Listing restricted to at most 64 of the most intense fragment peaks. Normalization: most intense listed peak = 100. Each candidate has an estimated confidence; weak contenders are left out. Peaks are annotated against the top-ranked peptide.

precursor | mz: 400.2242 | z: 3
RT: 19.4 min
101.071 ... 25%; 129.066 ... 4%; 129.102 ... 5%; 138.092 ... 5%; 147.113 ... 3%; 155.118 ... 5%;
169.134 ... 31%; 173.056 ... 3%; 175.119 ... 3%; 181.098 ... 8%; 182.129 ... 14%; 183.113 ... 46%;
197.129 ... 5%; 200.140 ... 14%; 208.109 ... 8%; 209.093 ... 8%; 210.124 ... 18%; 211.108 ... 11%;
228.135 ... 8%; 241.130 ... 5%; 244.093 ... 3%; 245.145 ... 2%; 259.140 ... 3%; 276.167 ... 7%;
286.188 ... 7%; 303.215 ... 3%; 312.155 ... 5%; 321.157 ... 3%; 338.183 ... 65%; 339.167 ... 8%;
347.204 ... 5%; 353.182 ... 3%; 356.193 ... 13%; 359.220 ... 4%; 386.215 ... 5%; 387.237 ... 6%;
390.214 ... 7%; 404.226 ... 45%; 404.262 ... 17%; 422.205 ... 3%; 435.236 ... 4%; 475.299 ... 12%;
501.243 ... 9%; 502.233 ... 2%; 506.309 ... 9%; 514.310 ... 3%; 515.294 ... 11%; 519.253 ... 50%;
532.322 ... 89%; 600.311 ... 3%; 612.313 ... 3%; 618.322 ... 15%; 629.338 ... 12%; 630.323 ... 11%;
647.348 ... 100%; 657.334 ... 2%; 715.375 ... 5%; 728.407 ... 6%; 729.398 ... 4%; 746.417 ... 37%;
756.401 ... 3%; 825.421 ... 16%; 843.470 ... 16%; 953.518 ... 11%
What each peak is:
y1 +K	147.113
y2 +R	303.215
y3 +T	404.262
y4 +A	475.299
y5 +G	532.322
y6 +D	647.348
y7 +V	746.417
y8 +P	843.470
b2 +QV	228.135
b3 +Q	356.193
y1-18	129.102
y2-17	286.188
y3-17	387.237
y5-18	514.310
y5-17	515.294
y6-18	629.338
y6-17	630.323
y7-18	728.407
y9-18	953.518
b2-18	210.124
b2-17	211.108
b3-18	338.183
b3-17	339.167
b4-18	435.236
a1	101.071
a2	200.140
int(GA)	129.066
int(PV-28)	169.134
int(DG)	173.056
int(PV)	197.129
int(DGA)	244.093
int(PVD)	312.155
int(GATR)	386.215
Best match: QVQPVDGATRK
How sure: 99%
Competing matches: none
Calculated mass: 1197.6466 Da
Precursor mass error: +3.5 ppm
Intensity explained: 65%
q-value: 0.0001
Protein's organism: Homo sapiens
Measured neutral mass: 1197.651 Da

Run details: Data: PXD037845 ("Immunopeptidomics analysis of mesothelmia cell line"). The sample is from Homo sapiens. Enzyme field: none; sample not digested. The data come from Orbitrap Fusion.